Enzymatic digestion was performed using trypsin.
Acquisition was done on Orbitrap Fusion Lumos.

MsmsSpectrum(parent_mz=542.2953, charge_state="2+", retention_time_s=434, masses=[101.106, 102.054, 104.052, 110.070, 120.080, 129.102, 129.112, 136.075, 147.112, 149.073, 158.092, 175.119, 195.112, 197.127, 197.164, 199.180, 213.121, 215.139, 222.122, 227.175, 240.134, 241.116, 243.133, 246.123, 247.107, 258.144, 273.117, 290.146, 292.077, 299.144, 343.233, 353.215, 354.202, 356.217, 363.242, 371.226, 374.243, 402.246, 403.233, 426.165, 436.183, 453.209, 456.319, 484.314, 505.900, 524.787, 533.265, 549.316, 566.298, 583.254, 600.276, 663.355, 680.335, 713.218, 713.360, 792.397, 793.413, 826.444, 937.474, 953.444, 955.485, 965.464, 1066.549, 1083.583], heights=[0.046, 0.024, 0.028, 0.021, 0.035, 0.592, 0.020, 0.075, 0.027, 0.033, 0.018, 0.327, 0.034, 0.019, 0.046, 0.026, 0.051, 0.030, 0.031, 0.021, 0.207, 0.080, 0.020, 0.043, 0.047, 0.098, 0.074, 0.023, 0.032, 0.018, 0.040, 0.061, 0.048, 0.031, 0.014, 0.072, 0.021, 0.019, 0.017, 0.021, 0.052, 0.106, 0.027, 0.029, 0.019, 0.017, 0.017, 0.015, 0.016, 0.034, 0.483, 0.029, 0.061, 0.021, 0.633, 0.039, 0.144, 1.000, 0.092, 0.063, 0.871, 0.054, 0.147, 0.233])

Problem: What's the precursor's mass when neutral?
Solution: With 1.00728 as the proton mass, (m/z − 1.00728) × 2 = 1082.576 Da.

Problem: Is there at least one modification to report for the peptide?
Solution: Modifications to report: none.

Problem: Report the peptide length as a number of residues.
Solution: Residues: 8.

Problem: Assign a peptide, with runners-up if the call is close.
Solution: KEILFYDR
Confidence: confident
Competing matches: none found

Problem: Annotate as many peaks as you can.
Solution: 175.119 (y1); 290.146 (y2); 453.209 (y3); 600.276 (y4); 713.360 (y5); 826.444 (y6); 955.485 (y7); 258.144 (b2); 371.226 (b3); 484.314 (b4); 158.092 (y1-NH3); 273.117 (y2-NH3); 436.183 (y3-NH3); 583.254 (y4-NH3); 937.474 (y7-H2O); 240.134 (b2-H2O); 241.116 (b2-NH3); 353.215 (b3-H2O); 354.202 (b3-NH3); 101.106 (a1); 343.233 (a3); 456.319 (a4); 1083.583 (p); 199.180 (int(IL-CO)); 215.139 (int(EI-CO)); 227.175 (int(IL)); 243.133 (int(EI)); 356.217 (int(EIL)); 374.243 (int(ILF)); 426.165 (int(FYD)); 102.054 (imm E); 120.080 (imm F); 129.112 (imm R); 136.075 (imm Y)